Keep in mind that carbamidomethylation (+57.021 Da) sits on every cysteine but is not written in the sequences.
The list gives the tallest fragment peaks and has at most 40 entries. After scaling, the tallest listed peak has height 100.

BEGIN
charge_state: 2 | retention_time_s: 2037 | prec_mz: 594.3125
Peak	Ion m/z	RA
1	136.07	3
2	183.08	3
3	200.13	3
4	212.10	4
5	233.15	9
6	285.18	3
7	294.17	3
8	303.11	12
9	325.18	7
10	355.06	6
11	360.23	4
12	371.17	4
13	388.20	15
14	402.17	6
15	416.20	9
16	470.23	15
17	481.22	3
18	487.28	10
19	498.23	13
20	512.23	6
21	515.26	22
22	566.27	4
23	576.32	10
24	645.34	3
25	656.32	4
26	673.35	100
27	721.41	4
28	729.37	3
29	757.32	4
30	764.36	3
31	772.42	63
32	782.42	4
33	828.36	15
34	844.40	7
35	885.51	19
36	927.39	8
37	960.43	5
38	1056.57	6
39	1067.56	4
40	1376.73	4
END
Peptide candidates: {"MGNIVPLNSSR": 0.99}
Modifications: none
Elemental formula: C49H86N16O16S
Theoretical neutral mass: 1186.6128 Da
Intensity explained: 36%
Cleavages seen: 5 of 10
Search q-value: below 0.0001
Neutral mass: 1186.610 Da
Assignments: 576.32 [y5] | 772.42 [y7] | 885.51 [y8] | 1056.57 [y10] | 303.11 [b3] | 416.20 [b4] | 515.26 [b5] | 388.20 [a4]

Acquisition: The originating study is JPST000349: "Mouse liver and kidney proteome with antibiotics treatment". Source species: Mus musculus. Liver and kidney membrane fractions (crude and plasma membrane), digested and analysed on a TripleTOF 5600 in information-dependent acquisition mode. The proteins were cleaved with trypsin. Which instrument? TripleTOF 5600.